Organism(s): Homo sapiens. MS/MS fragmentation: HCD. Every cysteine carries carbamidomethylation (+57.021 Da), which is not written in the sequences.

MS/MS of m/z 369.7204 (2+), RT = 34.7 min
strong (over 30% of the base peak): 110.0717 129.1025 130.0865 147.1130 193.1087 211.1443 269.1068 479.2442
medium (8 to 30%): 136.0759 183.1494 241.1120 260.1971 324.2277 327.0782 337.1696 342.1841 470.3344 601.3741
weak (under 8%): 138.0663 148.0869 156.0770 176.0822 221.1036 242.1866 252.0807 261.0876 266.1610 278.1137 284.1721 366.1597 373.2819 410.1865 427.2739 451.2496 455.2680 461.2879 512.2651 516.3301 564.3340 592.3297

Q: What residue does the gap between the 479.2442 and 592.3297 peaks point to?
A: gap=113.0855; residue=leucine or isoleucine (L/I); residue mass=113.0841

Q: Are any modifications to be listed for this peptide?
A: No modification to report.

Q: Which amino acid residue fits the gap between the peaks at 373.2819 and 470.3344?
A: The step is 97.0525; proline (P) has residue mass 97.0528 and matches it.

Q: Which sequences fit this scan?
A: {"HMPLLK": "98%"}

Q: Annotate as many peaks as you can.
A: 110.07 (imm H) | 129.10 (y1-H2O) | 130.09 (y1-NH3) | 147.11 (y1) | 183.15 (internal-PL-CO) | 211.14 (internal-PL) | 241.11 (a2) | 242.19 (y2-H2O) | 260.20 (y2) | 269.11 (b2) | 324.23 (internal-PLL) | 342.18 (internal-MPL) | 366.16 (b3) | 373.28 (y3) | 451.25 (a4) | 455.27 (internal-MPLL) | 470.33 (y4) | 479.24 (b4) | 564.33 (a5) | 592.33 (b5) | 601.37 (y5)

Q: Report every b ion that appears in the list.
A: b2, b3, b4 and b5.